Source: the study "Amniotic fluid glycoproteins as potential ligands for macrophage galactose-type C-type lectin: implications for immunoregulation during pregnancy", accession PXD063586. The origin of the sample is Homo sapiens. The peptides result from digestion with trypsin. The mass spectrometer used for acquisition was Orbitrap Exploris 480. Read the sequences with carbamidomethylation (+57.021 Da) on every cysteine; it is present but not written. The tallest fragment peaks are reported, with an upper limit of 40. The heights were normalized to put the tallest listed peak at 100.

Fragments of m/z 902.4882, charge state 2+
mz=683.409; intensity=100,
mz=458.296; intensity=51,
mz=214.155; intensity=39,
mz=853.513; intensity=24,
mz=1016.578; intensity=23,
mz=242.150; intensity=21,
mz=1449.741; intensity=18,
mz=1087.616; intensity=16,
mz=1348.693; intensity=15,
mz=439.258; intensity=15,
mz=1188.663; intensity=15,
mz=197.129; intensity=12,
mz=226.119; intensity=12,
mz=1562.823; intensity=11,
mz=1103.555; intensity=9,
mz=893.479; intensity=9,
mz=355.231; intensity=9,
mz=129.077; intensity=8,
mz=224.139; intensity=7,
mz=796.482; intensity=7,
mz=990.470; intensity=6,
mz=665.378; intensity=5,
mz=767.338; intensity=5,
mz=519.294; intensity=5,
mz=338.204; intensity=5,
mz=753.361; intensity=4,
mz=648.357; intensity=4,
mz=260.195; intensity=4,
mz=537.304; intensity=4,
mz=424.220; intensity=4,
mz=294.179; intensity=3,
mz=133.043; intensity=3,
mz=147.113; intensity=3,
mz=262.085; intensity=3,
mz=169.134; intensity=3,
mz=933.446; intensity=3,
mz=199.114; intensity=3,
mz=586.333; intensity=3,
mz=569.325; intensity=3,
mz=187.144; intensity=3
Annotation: 147.11 is y1 +K, 260.20 is y2 +I, 458.30 is y4 +PT, 683.41 is y6 +PQ, 853.51 is y8 +GI, 1016.58 is y9 +Y, 1087.62 is y10 +A, 1188.66 is y11 +T, 1348.69 is y12 +C, 1449.74 is y13 +T, 1562.82 is y14 +L, 242.15 is b2 +QI, 355.23 is b3 +L, 569.33 is y5-NH3, 224.14 is b2-H2O, 338.20 is b3-NH3, 439.26 is b4-NH3, 933.45 is b8-H2O, 990.47 is b9-H2O, 1103.56 is b10-H2O, 214.16 is a2, 893.48 is p-H2O 2+, 226.12 is internal PQ, 262.09 is internal TC, 424.22 is internal PQPT, 537.30 is internal PQPTI, 133.04 is immonium C(cam)
Proposed peptide: QILTCTAYGIPQPTIK
Assignment confidence: confident
Mods: only the fixed ones
Elemental formula: C81H134N20O24S
Backbone bonds with an ion: 11 of 15
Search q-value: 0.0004
Protein's organism: Homo sapiens
Neutral mass: 1802.962 Da